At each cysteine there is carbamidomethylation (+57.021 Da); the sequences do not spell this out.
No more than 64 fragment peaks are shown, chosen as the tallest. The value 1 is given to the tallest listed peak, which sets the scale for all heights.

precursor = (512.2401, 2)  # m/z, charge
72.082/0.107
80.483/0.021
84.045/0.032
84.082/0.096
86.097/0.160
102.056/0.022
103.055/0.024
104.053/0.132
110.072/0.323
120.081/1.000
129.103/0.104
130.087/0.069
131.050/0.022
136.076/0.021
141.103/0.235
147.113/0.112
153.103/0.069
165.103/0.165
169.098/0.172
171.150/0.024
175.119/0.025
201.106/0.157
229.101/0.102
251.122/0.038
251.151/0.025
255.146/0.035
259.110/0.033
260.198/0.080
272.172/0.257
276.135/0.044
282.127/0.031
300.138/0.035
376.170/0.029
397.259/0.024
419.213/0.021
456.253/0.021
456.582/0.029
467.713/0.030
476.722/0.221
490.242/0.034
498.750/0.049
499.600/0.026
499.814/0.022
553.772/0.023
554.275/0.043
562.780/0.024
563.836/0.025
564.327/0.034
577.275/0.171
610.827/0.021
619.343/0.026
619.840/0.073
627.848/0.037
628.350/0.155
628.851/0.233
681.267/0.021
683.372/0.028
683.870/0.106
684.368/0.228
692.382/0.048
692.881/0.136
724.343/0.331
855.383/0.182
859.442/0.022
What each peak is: y1 = 175.119 | y2 = 272.172 | y3 = 490.242 | y4 = 577.275 | y5 = 724.343 | y6 = 855.383 | y7²⁺ = 476.722 | b2 = 169.098 | b3 = 300.138 | y2-NH3 = 255.146 | y7-H2O²⁺ = 467.713 | b3-H2O = 282.127 | a2 = 141.103 | internal-PM-CO = 201.106 | internal-PM = 229.101 | internal-PMF = 376.170 | internal-PMFSW[+31.9898] = 681.267 | Imm-M = 104.053 | Imm-F = 120.081
Hits: {"APMFSW[+31.9898]PR": "90%"}
Formula: C47H66N12O12S; Calculated mass: 1022.4644 Da; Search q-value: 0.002; Protein: Carbamoyl-phosphate synthase [ammonia], mitochondrial (Cps1, Q8C196); Residues: 1310-1317; Species: Mus musculus; Precursor neutral mass: 1022.466 Da; Stretches of unproven order: none

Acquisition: Sample source (organism): Mus musculus. Sample conditions: material: primary hepatocytes; genotype: liver-specific Cluh knockout. enzyme=trypsin. Run on Q Exactive, fragmented with HCD.